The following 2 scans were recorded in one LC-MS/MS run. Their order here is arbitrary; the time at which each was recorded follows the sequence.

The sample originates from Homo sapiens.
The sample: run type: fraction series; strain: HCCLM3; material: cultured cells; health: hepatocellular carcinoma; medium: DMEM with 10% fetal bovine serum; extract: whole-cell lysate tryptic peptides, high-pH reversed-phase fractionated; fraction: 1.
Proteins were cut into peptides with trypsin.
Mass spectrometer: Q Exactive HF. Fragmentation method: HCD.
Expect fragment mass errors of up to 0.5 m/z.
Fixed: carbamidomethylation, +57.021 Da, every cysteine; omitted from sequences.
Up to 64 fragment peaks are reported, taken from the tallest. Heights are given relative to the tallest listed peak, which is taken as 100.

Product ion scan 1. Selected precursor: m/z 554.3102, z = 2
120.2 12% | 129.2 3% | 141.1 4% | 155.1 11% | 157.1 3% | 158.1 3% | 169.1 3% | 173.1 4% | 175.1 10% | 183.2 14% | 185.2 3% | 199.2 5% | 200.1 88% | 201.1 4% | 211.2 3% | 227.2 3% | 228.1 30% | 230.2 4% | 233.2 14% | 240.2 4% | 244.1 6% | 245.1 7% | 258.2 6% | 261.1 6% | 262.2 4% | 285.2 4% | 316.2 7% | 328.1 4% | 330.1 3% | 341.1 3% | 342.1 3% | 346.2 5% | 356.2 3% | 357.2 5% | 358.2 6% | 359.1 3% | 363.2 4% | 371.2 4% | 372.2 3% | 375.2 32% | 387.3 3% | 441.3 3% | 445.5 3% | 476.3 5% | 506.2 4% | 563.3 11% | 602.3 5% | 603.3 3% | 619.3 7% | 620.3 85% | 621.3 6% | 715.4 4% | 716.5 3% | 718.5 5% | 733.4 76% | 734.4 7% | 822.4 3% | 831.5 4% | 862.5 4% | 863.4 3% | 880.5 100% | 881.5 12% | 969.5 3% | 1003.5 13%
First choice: NLFLGSLTSR
Match probability: 0.99
Not ruled out: nothing close
Annotated peaks: {"120.2": "imm(F)", "157.1": "y1-H2O+", "175.1": "y1+", "200.1": "a2+", "211.2": "b2-NH3+", "228.1": "b2+", "244.1": "y2-H2O+", "245.1": "y2-NH3+", "346.2": "y3-NH3+", "357.2": "b3-H2O+", "358.2": "b3-NH3+", "363.2": "y3+", "375.2": "b3+", "476.3": "y4+", "563.3": "y5+", "602.3": "y6-H2O+", "620.3": "y6+", "621.3": "y6+ iso1", "715.4": "y7-H2O+", "733.4": "y7+", "734.4": "y7+ iso1", "862.5": "y8-H2O+", "880.5": "y8+", "881.5": "y8+ iso1"}
Elution time: 59.8 minutes

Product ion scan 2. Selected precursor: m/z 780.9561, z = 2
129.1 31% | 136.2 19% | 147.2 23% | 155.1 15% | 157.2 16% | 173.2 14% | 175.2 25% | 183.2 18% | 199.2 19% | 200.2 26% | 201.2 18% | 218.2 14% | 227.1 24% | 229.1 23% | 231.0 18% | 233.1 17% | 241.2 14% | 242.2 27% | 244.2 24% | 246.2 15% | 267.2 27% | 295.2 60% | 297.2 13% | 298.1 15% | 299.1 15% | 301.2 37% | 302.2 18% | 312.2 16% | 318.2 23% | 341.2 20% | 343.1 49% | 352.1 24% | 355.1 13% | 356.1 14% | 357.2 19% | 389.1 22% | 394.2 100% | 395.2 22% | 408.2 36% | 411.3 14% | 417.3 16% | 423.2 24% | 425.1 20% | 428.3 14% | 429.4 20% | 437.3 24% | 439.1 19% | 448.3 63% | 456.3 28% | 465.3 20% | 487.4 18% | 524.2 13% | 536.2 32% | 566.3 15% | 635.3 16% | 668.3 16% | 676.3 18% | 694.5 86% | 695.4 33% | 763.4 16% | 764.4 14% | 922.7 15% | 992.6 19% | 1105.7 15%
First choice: LDNLLANLPPAKPGK
Match probability: 0.99
Not ruled out: nothing close
Annotated peaks: {"129.1": "y1-H2O+", "147.2": "y1+", "229.1": "b2+", "301.2": "y3+", "343.1": "b3+", "411.3": "y4-H2O+", "428.3": "a4+", "429.4": "y4+", "456.3": "b4+", "694.5": "y7+", "695.4": "y7+ iso1", "992.6": "y10+", "1105.7": "y11+"}
Elution time: 51.9 minutes